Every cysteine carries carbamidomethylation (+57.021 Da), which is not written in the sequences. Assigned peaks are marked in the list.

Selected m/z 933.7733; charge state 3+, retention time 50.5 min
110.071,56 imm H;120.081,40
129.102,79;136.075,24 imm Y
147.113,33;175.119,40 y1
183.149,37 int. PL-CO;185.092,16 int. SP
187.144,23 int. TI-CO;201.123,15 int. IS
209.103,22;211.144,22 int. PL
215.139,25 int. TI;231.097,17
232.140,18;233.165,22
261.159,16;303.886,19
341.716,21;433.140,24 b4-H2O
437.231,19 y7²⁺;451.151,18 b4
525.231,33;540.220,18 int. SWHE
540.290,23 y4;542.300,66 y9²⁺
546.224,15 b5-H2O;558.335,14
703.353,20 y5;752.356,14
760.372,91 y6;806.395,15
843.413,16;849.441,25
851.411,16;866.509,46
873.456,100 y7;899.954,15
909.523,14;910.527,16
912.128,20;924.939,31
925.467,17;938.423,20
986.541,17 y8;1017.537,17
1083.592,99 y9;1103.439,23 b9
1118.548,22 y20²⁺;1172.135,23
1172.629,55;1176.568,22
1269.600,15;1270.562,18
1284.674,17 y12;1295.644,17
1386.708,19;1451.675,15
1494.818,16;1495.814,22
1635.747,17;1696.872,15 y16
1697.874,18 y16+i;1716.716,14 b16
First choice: DSM[Oxidation]TISWHEPLSDGGSPILGYHVER (90%)
Mods: oxidation on M3
Chemical formula: C122H183N33O41S
Theoretical neutral mass: 2798.2970 Da
Mass error: +0.4 ppm
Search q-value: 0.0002
Protein: Titin (TTN, Q8WZ42)
Species: Homo sapiens
Residues whose order the peaks leave open: D1-T4, S6-E9, P10-D13, G14-S16, H22-E24

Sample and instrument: Source species: Homo sapiens. The sample: material: right atrium biopsy; clinical group: mitral valve regurgitation; fraction: 9. Enzyme: trypsin. MS/MS on Q Exactive, fragmentation by HCD.